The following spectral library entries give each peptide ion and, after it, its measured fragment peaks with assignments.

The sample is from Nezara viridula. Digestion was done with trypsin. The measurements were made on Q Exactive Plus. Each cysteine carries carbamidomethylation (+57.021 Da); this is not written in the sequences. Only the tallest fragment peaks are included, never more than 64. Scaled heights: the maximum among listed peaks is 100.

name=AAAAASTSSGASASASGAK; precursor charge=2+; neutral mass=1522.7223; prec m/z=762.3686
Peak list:
1310.618 / 9% "y16"
1239.583 / 58% "y15"
1221.561 / 8% "y15-18"
1203.558 / 4%
1168.546 / 100% "y14"
1151.530 / 3%
1150.541 / 11% "y14-18"
1133.514 / 5%
1132.534 / 15%
1115.491 / 5%
1081.514 / 61% "y13"
980.465 / 74% "y12"
962.450 / 5% "y12-18"
893.433 / 62% "y11"
806.400 / 51% "y10"
749.382 / 15% "y9"
744.356 / 7%
682.321 / 5% "y17-18(2+)"
678.342 / 27% "y8"
673.314 / 5%
646.809 / 3% "y16-18(2+)"
637.798 / 2%
613.288 / 5%
611.288 / 5% "y15-18(2+)"
595.285 / 6%
591.309 / 13% "y7"
566.764 / 5%
526.266 / 10% "b7-18"
523.248 / 4%
520.273 / 23% "y6"
508.254 / 5%
471.220 / 3%
455.227 / 16%
443.228 / 10% "b6"
437.214 / 4%
433.242 / 11% "y5"
425.214 / 15% "b6-18"
415.232 / 2% "y5-18"
398.204 / 5%
384.188 / 11%
372.189 / 13%
362.204 / 18% "y4"
356.194 / 36% "b5"
356.155 / 3%
354.176 / 19%
328.198 / 27% "a5"
327.167 / 5%
313.151 / 15%
311.171 / 24%
301.150 / 6% "int. AAAS"
285.156 / 97% "b4"
283.174 / 2%
283.140 / 9%
275.172 / 8% "y3"
257.161 / 30% "y3-18"
242.114 / 6%
240.134 / 17%
230.114 / 5% "int. AAS"
214.119 / 89% "b3"
169.097 / 20%
159.077 / 2% "int. AS"
147.113 / 4% "y1"
143.082 / 33% "b2"
115.087 / 10% "a2"
END
Est. probability: 0.99